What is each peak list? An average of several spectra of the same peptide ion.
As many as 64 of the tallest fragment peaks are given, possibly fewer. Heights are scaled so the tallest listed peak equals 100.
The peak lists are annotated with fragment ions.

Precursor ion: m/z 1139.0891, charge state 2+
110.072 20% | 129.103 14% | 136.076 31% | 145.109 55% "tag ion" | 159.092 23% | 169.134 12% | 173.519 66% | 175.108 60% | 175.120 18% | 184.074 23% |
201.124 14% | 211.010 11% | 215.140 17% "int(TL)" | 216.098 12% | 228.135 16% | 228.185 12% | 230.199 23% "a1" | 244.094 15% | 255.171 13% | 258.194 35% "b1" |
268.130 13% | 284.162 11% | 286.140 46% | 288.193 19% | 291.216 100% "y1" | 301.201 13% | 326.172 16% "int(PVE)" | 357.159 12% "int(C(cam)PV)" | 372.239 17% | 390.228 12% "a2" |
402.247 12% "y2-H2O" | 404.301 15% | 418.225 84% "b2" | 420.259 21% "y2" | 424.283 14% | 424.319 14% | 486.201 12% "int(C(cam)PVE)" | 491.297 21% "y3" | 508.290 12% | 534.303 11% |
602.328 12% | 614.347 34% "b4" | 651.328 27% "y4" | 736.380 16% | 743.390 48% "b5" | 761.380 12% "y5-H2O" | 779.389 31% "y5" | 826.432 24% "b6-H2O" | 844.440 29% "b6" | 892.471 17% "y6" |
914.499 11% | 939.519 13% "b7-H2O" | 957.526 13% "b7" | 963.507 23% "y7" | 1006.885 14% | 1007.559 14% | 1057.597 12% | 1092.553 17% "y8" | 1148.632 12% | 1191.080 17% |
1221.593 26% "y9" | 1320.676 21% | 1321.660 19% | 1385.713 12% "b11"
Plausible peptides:
1) (itraq4)-IC(cam)PVETLVEEAIQC(cam)AEK(itraq4) (99%)
Mods: an iTRAQ 4-plex tag on the N-terminus, carbamidomethylation on C2, carbamidomethylation on C14 and an iTRAQ 4-plex tag on K17
Chemical formula: C92[13C]6H165N23[15N]2O32S2
Theoretical neutral mass: 2276.1636 Da
Backbone bonds with an ion: 15 of 16
Order not fixed by the main ion series: P3-V4

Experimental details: Taxonomy: Plasmodium falciparum. Fragmentation was carried out by HCD.